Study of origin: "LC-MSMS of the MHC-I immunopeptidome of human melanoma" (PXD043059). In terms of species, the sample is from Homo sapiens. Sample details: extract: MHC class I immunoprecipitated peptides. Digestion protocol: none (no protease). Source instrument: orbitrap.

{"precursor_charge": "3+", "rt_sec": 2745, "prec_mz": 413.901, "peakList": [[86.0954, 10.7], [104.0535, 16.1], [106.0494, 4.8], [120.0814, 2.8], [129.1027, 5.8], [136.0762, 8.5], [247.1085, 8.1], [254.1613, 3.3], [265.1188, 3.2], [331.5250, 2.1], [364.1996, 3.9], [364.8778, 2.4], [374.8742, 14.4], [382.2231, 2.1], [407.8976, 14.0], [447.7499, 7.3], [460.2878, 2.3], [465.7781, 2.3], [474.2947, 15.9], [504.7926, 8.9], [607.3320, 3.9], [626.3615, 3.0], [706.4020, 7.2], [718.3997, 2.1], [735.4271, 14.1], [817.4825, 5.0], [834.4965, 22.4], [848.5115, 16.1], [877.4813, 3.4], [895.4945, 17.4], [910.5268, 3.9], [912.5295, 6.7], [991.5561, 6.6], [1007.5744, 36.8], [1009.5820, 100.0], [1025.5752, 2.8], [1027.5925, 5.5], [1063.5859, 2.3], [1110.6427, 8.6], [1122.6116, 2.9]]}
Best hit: EYLKRFERV
Match confidence: very high, 99%
PTMs: none
Chemical formula: C57H90N16O15
Share of listed intensity explained: 24%
Backbone bonds with an ion: 5 of 8
Source protein: Centrosomal protein kizuna (KIZ, Q2M2Z5)
Protein positions: 79-87
Annotation: y5+ at 706.40; y6+ at 834.50; y7++ at 474.29; y8+ at 1110.64; b8+ at 1122.61; y7-NH3++ at 465.78; a2+ at 265.12; precursor-H2O+++ at 407.90; imm(L/I) at 86.10; imm(F) at 120.08; imm(Y) at 136.08